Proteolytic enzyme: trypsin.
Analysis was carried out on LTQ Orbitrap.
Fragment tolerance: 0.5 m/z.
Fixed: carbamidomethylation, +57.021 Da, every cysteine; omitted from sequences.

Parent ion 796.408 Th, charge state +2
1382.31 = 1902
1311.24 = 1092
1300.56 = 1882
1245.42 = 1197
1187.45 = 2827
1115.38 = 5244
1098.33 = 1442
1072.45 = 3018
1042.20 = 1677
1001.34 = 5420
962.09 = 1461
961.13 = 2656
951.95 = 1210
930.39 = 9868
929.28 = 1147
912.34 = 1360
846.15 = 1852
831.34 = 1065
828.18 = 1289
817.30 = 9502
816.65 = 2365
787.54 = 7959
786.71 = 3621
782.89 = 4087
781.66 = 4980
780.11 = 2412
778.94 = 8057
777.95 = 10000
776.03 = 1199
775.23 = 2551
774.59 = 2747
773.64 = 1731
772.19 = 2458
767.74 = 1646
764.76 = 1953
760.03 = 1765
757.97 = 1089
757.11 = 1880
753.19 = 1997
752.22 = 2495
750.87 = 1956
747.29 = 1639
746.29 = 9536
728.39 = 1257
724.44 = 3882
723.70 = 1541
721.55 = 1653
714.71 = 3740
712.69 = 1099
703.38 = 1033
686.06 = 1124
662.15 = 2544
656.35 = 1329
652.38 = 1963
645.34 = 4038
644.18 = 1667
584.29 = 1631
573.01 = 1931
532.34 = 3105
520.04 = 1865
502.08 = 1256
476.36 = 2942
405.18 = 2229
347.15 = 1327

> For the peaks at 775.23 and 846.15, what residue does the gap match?
Taking the difference yields 70.92, in agreement with alanine (A), residue mass 71.04.

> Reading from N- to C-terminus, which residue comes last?
K (lysine).

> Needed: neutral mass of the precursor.
1590.801 Da, from (m/z − 1.00728) × 2.

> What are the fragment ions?
347.15 y3 +HGK[+6.0201]; 532.34 y5 +NA; 645.34 y6 +L; 746.29 y7 +T; 817.30 y8 +A; 930.39 y9 +L; 1001.34 y10 +A; 1072.45 y11 +A; 1187.45 y12 +D; 1300.56 y13 +L; 520.04 b4; 662.15 b6 +AA; 775.23 b7 +L; 846.15 b8 +A; 1245.42 b12; 502.08 b4-H2O; 573.01 b5-H2O; 644.18 b6-H2O; 757.11 b7-H2O; 828.18 b8-H2O; 929.28 b9-H2O; 787.54 parent-H2O++; 747.29 y7 13C; 757.97 b7-H2O 13C

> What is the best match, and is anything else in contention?
CMLDAALATLNAHGK[+6.0201]
P(correct): 99%

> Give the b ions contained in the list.
b4, b6, b7, b8 and b12.